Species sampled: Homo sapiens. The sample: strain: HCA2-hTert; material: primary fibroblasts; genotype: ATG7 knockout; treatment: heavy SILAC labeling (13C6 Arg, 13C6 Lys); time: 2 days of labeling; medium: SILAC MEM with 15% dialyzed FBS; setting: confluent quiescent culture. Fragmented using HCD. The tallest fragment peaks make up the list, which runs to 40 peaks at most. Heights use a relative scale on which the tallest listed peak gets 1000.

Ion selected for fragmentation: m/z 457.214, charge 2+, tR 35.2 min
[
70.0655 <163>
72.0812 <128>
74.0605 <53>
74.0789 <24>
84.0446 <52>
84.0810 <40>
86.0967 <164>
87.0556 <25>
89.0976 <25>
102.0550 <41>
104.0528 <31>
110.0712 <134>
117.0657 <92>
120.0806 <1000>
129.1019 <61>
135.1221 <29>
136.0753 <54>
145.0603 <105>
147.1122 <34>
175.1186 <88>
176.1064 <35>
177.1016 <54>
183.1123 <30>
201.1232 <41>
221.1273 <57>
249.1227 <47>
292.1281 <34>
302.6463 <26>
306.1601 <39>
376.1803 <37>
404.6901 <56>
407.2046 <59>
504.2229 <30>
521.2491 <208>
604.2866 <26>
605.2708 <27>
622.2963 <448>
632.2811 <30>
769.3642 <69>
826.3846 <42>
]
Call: SGFTNTMR (confidence 0.99)
Molecular formula: C37H60N12O13S | Calculated mass: 912.4124 Da | Share of listed intensity explained: 69% | Bonds covered: 7 of 7 | Protein: Pyruvate kinase PKM (PKM, P14618) | Position in protein: 519-526 | Protein's organism: Homo sapiens | Neutral mass: 912.413 Da | Order taken from the database: none
Marked peaks:
mz,ion
74.0605,imm T
87.0556,imm N
104.0528,imm M
117.0657,a2
120.0806,imm F
145.0603,b2
175.1186,y1
221.1273,FT-CO internal
249.1227,FT internal
292.1281,b3
302.6463,y5-H2O^2
306.1601,y2
376.1803,y6-H2O^2
404.6901,y7-H2O^2
407.2046,y3
504.2229,y4-NH3
521.2491,y4
604.2866,y5-H2O
605.2708,y5-NH3
622.2963,y5
769.3642,y6
826.3846,y7